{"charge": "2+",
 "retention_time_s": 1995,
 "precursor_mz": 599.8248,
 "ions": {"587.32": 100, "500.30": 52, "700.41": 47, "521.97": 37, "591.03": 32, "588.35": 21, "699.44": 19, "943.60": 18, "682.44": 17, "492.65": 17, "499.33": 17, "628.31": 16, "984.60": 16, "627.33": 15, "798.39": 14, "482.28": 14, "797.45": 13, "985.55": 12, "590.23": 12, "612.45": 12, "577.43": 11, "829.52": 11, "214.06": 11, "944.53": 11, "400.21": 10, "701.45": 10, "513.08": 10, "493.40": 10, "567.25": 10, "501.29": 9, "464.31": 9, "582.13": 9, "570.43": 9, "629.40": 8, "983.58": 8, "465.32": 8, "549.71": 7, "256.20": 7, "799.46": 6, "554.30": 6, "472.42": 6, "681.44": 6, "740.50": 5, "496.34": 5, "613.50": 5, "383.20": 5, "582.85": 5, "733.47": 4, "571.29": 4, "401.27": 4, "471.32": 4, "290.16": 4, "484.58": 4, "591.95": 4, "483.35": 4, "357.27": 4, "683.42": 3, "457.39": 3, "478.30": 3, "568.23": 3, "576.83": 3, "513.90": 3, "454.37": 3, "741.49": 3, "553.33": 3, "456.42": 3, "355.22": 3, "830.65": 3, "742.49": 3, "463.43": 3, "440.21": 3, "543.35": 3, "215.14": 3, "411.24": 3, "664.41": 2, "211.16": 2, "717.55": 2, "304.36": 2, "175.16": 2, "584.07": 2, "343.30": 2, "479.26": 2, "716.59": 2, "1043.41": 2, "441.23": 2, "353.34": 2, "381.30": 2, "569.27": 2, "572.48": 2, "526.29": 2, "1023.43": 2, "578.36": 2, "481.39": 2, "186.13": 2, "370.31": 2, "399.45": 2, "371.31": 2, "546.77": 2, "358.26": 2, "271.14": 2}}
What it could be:
1. GVVNELSPLDR (confidence 99%)
PTMs: none
Elemental formula: C51H87N15O18
Monoisotopic mass: 1197.6354 Da
Precursor error: -0.3 ppm
Bond coverage: 8 of 10
Species: Trypanosoma brucei
Observed mass: 1197.635 Da
Stretches of unproven order: G1-V2, P8-L9
Fragment assignments: 175.16 (y1), 256.20 (b3), 290.16 (y2), 353.34 (b4-NH3), 370.31 (b4), 471.32 (a5), 481.39 (b5-H2O), 482.28 (b5-NH3), 499.33 (b5), 500.30 (y4), 501.29 (y4 isotope), 521.97 (y9²⁺), 570.43 (y5-NH3), 571.29 (y5-NH3 isotope), 587.32 (y5), 588.35 (y5 isotope), 591.03 (parent-H2O²⁺), 612.45 (b6), 613.50 (b6 isotope), 681.44 (b7-H2O), 682.44 (b7-NH3 or y6-H2O), 699.44 (b7), 700.41 (y6), 701.45 (y6 isotope), 829.52 (y7), 830.65 (y7 isotope), 943.60 (y8), 944.53 (y8 isotope)

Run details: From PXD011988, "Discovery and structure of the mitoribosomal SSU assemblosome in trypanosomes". Sampled organism(s): Trypanosoma brucei brucei TREU927. Recorded for this sample: strain: TREU927; material: affinity-purified mitoribosomal small subunit assembly intermediate. Enzyme used for proteolysis: trypsin. Mass spectrometer: LTQ Orbitrap Elite. MS2 resolution: low (0.5 m/z tolerance).